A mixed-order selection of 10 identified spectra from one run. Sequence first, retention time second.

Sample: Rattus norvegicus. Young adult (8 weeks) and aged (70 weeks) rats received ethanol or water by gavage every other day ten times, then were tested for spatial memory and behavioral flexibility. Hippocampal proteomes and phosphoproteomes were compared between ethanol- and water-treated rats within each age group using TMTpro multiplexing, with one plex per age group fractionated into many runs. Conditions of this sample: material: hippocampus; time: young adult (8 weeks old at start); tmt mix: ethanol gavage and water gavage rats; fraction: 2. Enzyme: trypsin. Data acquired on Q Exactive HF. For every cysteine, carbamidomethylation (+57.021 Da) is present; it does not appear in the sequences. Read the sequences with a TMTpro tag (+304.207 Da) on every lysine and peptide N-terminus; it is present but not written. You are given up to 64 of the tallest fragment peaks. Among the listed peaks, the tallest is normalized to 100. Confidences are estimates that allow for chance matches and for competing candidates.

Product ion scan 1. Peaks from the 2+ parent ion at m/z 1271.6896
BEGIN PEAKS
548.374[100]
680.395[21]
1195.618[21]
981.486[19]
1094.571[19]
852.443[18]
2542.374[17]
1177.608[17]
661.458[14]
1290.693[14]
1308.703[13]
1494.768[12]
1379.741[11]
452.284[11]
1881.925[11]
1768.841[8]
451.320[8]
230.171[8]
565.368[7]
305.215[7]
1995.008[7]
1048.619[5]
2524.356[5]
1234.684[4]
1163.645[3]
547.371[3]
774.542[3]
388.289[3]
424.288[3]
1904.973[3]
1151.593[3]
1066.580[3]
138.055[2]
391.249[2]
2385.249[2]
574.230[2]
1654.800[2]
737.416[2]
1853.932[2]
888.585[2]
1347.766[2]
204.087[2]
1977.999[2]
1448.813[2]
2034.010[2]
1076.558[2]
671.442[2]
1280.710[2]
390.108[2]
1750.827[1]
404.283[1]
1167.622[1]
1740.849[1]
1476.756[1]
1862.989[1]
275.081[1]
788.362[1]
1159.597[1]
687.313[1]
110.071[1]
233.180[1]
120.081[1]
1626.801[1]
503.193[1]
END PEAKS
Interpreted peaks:
y1 +K: 451.320
y2 +P: 548.374
y3 +L: 661.458
y4 +L: 774.542
y5 +N: 888.585
y6 +C: 1048.619
y7 +D: 1163.645
y8 +A: 1234.684
y9 +L: 1347.766
y10 +T: 1448.813
y14: 1862.989
y15 +D: 1977.999
b1 +F: 452.284
b2 +L: 565.368
b3 +D: 680.395
b4 +G: 737.416
b5 +D: 852.443
b6 +E: 981.486
b7 +L: 1094.571
b8 +T: 1195.618
b9 +L: 1308.703
b10 +A: 1379.741
b11 +D: 1494.768
b12 +C: 1654.800
b13 +N: 1768.841
b14 +L: 1881.925
b15 +L: 1995.008
b7-H2O: 1076.558
b8-H2O: 1177.608
b9-H2O: 1290.693
b11-H2O: 1476.756
b13-H2O: 1750.827
a1: 424.288
a7: 1066.580
a8: 1167.622
a9: 1280.710
a12: 1626.801
a13: 1740.849
a14: 1853.932
precursor: 2542.374
CN internal: 275.081
DCN internal: 390.108
DCNL internal: 503.193
F immonium: 120.081
cleaved tag: 305.215
ID: FLDGDELTLADCNLLPK
ID confidence: secure, 99%
tR = 105.0 min

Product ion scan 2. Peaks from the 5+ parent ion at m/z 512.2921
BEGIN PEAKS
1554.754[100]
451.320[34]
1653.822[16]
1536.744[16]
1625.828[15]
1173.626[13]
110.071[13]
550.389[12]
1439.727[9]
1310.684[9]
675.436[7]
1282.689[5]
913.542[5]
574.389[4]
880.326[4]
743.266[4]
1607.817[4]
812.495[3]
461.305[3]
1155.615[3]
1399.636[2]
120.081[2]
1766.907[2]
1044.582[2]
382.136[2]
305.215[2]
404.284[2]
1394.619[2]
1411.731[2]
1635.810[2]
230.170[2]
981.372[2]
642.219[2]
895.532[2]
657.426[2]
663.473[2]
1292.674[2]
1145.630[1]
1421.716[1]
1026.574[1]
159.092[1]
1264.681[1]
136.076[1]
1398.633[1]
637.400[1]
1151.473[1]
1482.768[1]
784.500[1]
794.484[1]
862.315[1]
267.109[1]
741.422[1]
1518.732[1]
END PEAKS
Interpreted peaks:
y1 +K: 451.320
y2 +V: 550.389
y3 +I: 663.473
b1 +V: 404.284
b2 +G: 461.305
b3 +L: 574.389
b4 +T: 675.436
b5 +H: 812.495
b6 +T: 913.542
b7 +M: 1044.582
b8 +E: 1173.626
b9 +H: 1310.684
b10 +E: 1439.727
b11 +D: 1554.754
b12 +V: 1653.822
b13 +I: 1766.907
b4-H2O: 657.426
b5-H2O: 794.484
b6-H2O: 895.532
b7-H2O: 1026.574
b8-H2O: 1155.615
b9-H2O: 1292.674
b10-H2O: 1421.716
b11-H2O: 1536.744
b12-H2O: 1635.810
a5: 784.500
a8: 1145.630
a9: 1282.689
a10: 1411.731
a12: 1625.828
EH internal: 267.109
HED internal: 382.136
H immonium: 110.071
cleaved tag: 305.215
ID: VGLTHTMEHEDVIQIVK
ID confidence: secure, 99%
tR = 74.3 min

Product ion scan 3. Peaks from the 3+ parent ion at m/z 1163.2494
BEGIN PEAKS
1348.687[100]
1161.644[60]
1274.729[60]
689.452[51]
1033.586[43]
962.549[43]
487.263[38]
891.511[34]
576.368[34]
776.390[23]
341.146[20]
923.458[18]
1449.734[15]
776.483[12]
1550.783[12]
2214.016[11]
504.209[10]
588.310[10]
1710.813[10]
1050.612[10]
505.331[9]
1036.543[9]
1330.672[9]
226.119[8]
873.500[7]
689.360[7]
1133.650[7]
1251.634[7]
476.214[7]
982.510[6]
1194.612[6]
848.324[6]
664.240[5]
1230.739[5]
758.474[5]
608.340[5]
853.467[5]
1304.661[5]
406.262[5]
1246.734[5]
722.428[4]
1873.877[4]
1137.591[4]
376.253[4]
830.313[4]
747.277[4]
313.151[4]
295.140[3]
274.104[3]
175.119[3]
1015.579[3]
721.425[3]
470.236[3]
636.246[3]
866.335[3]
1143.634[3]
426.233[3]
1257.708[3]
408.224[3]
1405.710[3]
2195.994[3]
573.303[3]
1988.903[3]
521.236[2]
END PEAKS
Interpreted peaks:
y1 +R: 175.119
y5: 487.263
y6 +T: 588.310
y7 +T: 689.360
y8 +S: 776.390
y9 +F: 923.458
y10 +L: 1036.543
y11 +T: 1137.591
y12 +G: 1194.612
y13 +G: 1251.634
y14 +P: 1348.687
y15 +T: 1449.734
y16 +T: 1550.783
y17 +C: 1710.813
y18 +Y: 1873.877
y19 +D: 1988.903
y21 +PQ: 2214.016
b1 +T: 406.262
b2 +V: 505.331
b3 +A: 576.368
b4 +I: 689.452
b5 +S: 776.483
b6 +D: 891.511
b7 +A: 962.549
b8 +A: 1033.586
b9 +Q: 1161.644
b10 +L: 1274.729
y5-NH3: 470.236
y14-H2O: 1330.672
y21-H2O: 2195.994
b5-H2O: 758.474
b6-H2O: 873.500
b8-H2O: 1015.579
b9-H2O: 1143.634
b10-NH3: 1257.708
a9: 1133.650
a10: 1246.734
PQ internal: 226.119
SDA internal: 274.104
TPGG internal: 313.151
PQD internal: 341.146
PGGTL internal: 426.233
PQDY internal: 504.209
PGGTLF internal: 573.303
PQDYC internal: 664.240
ID: TVAISDAAQLPQDYCTTPGGTLFSTTPGGTR
ID confidence: secure, 99%
tR = 95.5 min

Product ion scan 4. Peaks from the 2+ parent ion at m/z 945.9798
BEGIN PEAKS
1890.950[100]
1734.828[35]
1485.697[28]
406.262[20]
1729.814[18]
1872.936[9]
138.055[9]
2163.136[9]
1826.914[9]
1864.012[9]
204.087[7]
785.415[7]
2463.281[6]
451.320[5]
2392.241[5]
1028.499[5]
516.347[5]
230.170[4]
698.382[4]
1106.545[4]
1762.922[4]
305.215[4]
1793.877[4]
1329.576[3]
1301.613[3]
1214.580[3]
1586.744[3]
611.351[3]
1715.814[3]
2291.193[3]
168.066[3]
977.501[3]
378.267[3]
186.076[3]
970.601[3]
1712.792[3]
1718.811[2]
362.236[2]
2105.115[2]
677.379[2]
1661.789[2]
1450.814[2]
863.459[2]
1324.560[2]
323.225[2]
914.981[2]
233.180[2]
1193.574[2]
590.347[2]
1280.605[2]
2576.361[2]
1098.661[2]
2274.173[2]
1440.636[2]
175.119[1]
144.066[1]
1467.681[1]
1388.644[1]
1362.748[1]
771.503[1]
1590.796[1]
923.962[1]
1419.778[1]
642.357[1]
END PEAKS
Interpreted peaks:
y1 +K: 451.320
y2 +C: 611.351
y3 +S: 698.382
y4 +S: 785.415
y6 +NE: 1028.499
y7 +W: 1214.580
y8 +S: 1301.613
y9 +S: 1388.644
y10 +P: 1485.697
b1 +T: 406.262
b3 +PS: 590.347
b4 +S: 677.379
b5 +W: 863.459
b6 +N: 977.501
b7 +E: 1106.545
b8 +S: 1193.574
b9 +S: 1280.605
b10 +C: 1440.636
y10-H2O: 1467.681
a1: 378.267
precursor: 1890.950
cleaved tag: 305.215
ID: TPSSWNESSCK
ID confidence: secure, 99%
tR = 50.9 min

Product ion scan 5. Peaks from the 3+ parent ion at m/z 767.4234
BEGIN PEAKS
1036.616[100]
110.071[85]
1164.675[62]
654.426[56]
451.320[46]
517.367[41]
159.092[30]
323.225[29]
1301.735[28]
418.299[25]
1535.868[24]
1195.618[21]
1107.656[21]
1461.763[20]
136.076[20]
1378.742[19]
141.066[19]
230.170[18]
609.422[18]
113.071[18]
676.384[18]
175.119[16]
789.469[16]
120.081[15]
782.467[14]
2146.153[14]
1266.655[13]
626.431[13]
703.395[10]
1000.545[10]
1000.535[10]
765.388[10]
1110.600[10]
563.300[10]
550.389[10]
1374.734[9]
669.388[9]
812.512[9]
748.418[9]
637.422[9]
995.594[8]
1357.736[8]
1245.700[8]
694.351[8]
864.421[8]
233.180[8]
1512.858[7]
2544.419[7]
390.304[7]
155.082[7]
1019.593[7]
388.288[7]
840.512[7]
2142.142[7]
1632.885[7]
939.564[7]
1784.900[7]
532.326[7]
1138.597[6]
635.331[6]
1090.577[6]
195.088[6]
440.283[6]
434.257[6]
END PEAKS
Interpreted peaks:
y1 +R: 175.119
y4 +MLL: 532.326
y5 +H: 669.388
y6 +I: 782.467
b1 +L: 418.299
b2 +V: 517.367
b3 +H: 654.426
b4 +W: 840.512
b5 +C: 1000.535
a1: 390.304
a3: 626.431
a4: 812.512
PGVIHM internal: 635.331
H immonium: 110.071
W immonium: 159.092
ID: LVHWCHGAPGVIHMLLR
ID confidence: secure, 99%
tR = 77.1 min

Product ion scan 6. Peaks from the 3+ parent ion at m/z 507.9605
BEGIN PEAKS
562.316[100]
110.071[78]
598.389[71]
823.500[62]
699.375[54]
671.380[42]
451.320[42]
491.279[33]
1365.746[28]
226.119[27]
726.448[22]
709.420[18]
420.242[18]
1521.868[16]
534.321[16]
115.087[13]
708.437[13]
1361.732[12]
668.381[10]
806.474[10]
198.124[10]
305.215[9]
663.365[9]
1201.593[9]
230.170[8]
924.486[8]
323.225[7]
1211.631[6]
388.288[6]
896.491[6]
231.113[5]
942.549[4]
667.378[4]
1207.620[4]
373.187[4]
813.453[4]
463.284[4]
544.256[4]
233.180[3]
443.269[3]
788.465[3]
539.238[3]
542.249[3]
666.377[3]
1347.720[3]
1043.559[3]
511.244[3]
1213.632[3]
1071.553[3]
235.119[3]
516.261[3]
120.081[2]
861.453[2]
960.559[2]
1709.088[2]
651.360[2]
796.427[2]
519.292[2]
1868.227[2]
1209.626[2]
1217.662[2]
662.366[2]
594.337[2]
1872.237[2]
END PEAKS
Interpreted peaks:
y1 +K: 451.320
y2 +F: 598.389
y3 +Q: 726.448
y4 +P: 823.500
y5 +H: 960.559
b1 +D: 420.242
b2 +A: 491.279
b3 +A: 562.316
b4 +H: 699.375
b5 +P: 796.427
b6 +Q: 924.486
b7 +F: 1071.553
y3-H2O: 708.437
y3-NH3: 709.420
y4-NH3: 806.474
a2: 463.284
a3: 534.321
a4: 671.380
a6: 896.491
a7: 1043.559
precursor: 1521.868
PQ-CO internal: 198.124
PQ internal: 226.119
HP internal: 235.119
PQF internal: 373.187
H immonium: 110.071
F immonium: 120.081
cleaved tag: 305.215
ID: DAAHPQFK
ID confidence: secure, 99%
tR = 39.4 min

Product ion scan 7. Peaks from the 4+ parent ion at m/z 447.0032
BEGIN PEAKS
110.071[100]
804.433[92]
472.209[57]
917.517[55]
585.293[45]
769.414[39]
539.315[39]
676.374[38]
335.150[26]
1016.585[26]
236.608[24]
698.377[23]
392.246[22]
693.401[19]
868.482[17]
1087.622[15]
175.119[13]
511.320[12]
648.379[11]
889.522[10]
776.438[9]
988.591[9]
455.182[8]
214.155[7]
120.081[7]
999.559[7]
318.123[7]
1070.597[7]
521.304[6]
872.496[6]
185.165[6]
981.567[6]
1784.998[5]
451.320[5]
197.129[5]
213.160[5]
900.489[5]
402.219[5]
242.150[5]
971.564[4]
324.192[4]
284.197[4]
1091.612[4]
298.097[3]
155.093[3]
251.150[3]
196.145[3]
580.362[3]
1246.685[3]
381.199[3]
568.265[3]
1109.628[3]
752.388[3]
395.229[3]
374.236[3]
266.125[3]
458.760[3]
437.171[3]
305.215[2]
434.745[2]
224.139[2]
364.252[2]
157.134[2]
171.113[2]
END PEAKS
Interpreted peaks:
y1 +R: 175.119
y2 +C: 335.150
y3 +H: 472.209
y3 2+: 236.608
y4 +L: 585.293
y5 +L: 698.377
y6 +A: 769.414
y7 +V: 868.482
y7 2+: 434.745
y8 +L: 981.567
y9 +Q: 1109.628
y10 +H: 1246.685
b1 +S: 392.246
b2 +F: 539.315
b3 +H: 676.374
b4 +Q: 804.433
b5 +L: 917.517
b6 +V: 1016.585
b7 +A: 1087.622
y2-NH3: 318.123
y3-NH3: 455.182
y4-NH3: 568.265
y6-NH3: 752.388
b2-H2O: 521.304
b5-NH3: 900.489
b6-NH3: 999.559
b7-NH3: 1070.597
a1: 364.252
a2: 511.320
a3: 648.379
a4: 776.438
a5: 889.522
a6: 988.591
precursor: 1784.998
VA internal: 171.113
LV-CO internal: 185.165
LV internal: 213.160
QL-CO internal: 214.155
QL internal: 242.150
LH internal: 251.150
HQ internal: 266.125
LVA internal: 284.197
HC internal: 298.097
H immonium: 110.071
F immonium: 120.081
cleaved tag: 305.215
ID: SFHQLVALLHCR
ID confidence: secure, 99%
tR = 75.3 min

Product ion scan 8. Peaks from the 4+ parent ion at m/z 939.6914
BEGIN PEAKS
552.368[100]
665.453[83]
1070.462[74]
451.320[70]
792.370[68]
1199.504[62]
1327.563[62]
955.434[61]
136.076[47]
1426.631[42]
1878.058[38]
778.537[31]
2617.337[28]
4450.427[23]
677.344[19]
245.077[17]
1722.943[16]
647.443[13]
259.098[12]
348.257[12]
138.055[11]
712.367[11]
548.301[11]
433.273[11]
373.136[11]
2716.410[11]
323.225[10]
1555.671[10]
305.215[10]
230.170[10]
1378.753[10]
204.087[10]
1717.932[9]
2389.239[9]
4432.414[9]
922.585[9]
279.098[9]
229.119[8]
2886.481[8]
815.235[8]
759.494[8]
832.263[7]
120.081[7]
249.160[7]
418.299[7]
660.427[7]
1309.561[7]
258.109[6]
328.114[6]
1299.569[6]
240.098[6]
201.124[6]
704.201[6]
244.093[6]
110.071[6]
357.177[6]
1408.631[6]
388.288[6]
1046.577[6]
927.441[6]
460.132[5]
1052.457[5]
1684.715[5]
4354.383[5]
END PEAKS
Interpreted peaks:
y1 +K: 451.320
y2 +T: 552.368
y3 +L: 665.453
y4 +I: 778.537
b1 +Q: 433.273
b2 +D: 548.301
b3 +E: 677.344
b4 +D: 792.370
b5 +Y: 955.434
b6 +D: 1070.462
b7 +E: 1199.504
b8 +Q: 1327.563
b9 +V: 1426.631
b10 +E: 1555.671
b11 +E: 1684.715
y3-H2O: 647.443
b6-H2O: 1052.457
b8-H2O: 1309.561
b9-H2O: 1408.631
a5: 927.441
a8: 1299.569
SL internal: 201.124
VE internal: 229.119
EQ-H2O internal: 240.098
QD internal: 244.093
DE internal: 245.077
EQ internal: 258.109
DY internal: 279.098
EQV internal: 357.177
DEQ internal: 373.136
DDND internal: 460.132
Y immonium: 136.076
cleaved tag: 305.215
ID: QDEDYDEQVEESLQDEDDNDVYILTK
ID confidence: secure, 99%
tR = 97.9 min

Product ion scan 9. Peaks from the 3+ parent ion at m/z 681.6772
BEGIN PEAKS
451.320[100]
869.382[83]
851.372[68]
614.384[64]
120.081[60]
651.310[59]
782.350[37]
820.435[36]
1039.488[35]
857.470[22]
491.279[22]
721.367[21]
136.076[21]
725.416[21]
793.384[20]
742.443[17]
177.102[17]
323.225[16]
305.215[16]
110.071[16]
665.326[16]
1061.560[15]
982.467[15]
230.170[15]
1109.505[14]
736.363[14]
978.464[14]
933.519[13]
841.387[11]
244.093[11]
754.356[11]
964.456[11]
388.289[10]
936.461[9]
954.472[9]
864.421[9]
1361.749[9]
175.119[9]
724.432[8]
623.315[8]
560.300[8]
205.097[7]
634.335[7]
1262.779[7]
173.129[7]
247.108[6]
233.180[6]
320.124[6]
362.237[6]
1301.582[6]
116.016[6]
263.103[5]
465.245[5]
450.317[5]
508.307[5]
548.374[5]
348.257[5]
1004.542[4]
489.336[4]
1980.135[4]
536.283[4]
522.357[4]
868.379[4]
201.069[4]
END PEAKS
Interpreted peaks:
y1 +K: 451.320
y2 +Y: 614.384
y3 +Q: 742.443
y4 +D: 857.470
y5 +F: 1004.542
y6 +G: 1061.560
b1 +G: 362.237
b2 +E: 491.279
b3 +C: 651.310
b4 +M: 782.350
b5 +S: 869.382
b6 +I: 982.467
b7 +G: 1039.488
b9 +FD: 1301.582
y3-H2O: 724.432
y3-NH3: 725.416
b5-H2O: 851.372
b6-H2O: 964.456
a3: 623.315
a4: 754.356
a5: 841.387
a6: 954.472
GF-CO internal: 177.102
GF internal: 205.097
DQ internal: 244.093
FD internal: 263.103
GFD internal: 320.124
F immonium: 120.081
Y immonium: 136.076
cleaved tag: 305.215
ID: GECMSIGFDQYK
ID confidence: secure, 99%
tR = 79.6 min

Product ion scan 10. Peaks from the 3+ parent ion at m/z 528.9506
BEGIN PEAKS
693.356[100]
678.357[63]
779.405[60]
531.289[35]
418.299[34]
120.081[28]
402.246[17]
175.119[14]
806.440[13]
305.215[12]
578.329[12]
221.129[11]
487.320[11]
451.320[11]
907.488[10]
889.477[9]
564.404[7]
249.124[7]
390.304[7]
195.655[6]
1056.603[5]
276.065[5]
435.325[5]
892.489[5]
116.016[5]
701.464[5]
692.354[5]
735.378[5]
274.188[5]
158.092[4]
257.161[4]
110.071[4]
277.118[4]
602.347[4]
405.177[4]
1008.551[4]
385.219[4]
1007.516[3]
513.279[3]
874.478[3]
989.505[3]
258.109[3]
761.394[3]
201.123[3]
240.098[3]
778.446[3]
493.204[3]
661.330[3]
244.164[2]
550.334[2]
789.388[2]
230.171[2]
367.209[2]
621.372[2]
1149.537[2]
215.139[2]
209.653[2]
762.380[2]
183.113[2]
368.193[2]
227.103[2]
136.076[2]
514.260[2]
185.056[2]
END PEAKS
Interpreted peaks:
y1 +R: 175.119
y2 +V: 274.188
y3 +Q: 402.246
y4 +E: 531.289
y5 +F: 678.357
y6 +T: 779.405
y7 +L: 892.489
y8 +D: 1007.516
b1 +L: 418.299
b2 +C: 578.329
b3 +D: 693.356
b4 +L: 806.440
b5 +T: 907.488
y1-NH3: 158.092
y2-NH3: 257.161
y3-NH3: 385.219
y4-H2O: 513.279
y4-NH3: 514.260
y5-NH3: 661.330
y6-H2O: 761.394
y6-NH3: 762.380
y7-H2O: 874.478
y8-H2O: 989.505
y9-H2O: 1149.537
b5-H2O: 889.477
a1: 390.304
a2: 550.334
a4: 778.446
LT internal: 215.139
TF-CO internal: 221.129
EQ-H2O internal: 240.098
TF internal: 249.124
EQ internal: 258.109
CD internal: 276.065
FE internal: 277.118
FEQ internal: 405.177
F immonium: 120.081
cleaved tag: 305.215
ID: LCDLTFEQVR
ID confidence: secure, 99%
tR = 83.2 min